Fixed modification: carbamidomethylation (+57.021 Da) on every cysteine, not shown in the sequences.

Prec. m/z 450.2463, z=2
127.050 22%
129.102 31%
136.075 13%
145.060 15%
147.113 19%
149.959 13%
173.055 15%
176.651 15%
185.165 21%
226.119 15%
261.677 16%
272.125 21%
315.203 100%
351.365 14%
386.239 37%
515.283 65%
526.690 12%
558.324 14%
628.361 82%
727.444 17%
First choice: GDVIEAPAK
Probability correct: 99%
Modified residues: none; Elemental formula: C39H66N10O14; Mass error: +2.3 ppm; Share of listed intensity explained: 72%; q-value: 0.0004; Protein: Succinate-semialdehyde dehydrogenase (BV898_10884, A0A1W0WIE4); Species: Hypsibius exemplaris; Observed mass: 898.478 Da; Residues whose order the peaks leave open: G1-D2, P7-A8
Ions assigned:
129.102	y1-18
145.060	a2
147.113	y1
173.055	b2
272.125	b3
315.203	y3
386.239	y4
515.283	y5
628.361	y6
727.444	y7

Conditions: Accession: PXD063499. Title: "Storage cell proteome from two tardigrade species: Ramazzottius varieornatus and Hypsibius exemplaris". The study's record names Ramazzottius varieornatus and Hypsibius exemplaris. The sample: material: storage cells; treatment: starved 48 h. Protease used: trypsin. MS2 spectra: HCD, acquired on Orbitrap Exploris 480.